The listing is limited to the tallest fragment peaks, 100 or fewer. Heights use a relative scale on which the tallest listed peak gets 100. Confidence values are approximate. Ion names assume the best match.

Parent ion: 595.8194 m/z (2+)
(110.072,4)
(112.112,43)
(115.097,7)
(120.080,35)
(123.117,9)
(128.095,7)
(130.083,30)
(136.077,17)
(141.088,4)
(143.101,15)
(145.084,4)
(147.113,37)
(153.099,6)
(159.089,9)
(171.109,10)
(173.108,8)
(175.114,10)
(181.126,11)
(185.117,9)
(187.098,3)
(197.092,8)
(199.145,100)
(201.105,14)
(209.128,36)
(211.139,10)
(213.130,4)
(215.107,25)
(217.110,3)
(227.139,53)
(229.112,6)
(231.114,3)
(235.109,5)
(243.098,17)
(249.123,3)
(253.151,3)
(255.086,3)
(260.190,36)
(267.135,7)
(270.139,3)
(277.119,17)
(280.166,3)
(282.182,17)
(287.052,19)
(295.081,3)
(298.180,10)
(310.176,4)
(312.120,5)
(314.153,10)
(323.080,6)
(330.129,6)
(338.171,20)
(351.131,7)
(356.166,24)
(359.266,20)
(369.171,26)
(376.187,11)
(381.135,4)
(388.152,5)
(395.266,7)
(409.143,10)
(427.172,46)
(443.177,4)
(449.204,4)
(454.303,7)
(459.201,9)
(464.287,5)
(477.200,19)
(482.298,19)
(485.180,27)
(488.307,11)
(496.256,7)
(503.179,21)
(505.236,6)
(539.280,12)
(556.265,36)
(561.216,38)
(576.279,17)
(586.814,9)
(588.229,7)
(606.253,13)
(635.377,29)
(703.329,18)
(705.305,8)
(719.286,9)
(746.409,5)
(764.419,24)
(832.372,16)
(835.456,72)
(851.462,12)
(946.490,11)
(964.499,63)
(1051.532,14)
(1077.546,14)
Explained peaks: 112.112 = a1 | 120.080 = F immonium | 147.113 = y1 | 199.145 = a2 | 209.128 = b2-18 | 227.139 = b2 | 249.123 = int. EF-28 | 277.119 = int. EF | 312.120 = int. EAE-18 | 330.129 = int. EAE | 338.171 = b3-18 | 359.266 = y3 | 376.187 = int. FEV | 477.200 = int. EAEF | 488.307 = y4 | 556.265 = b5 | 586.814 = parent-18^2+ | 635.377 = y5 | 703.329 = b6 | 746.409 = y6-18 | 764.419 = y6 | 832.372 = b7 | 835.456 = y7 | 946.490 = y8-18 | 964.499 = y8 | 1051.532 = y9
Likeliest peptide: (+26)-LSEAEFEVLK
Confidence: fairly high, 85%
Order taken from the database: V8-L9

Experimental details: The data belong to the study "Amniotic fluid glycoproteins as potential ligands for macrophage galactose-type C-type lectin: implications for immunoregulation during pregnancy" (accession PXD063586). This sample is of Homo sapiens origin. Sample details: material: amniotic fluid. Proteins were cut into peptides with trypsin. Mass spectrometer used: Orbitrap Exploris 480.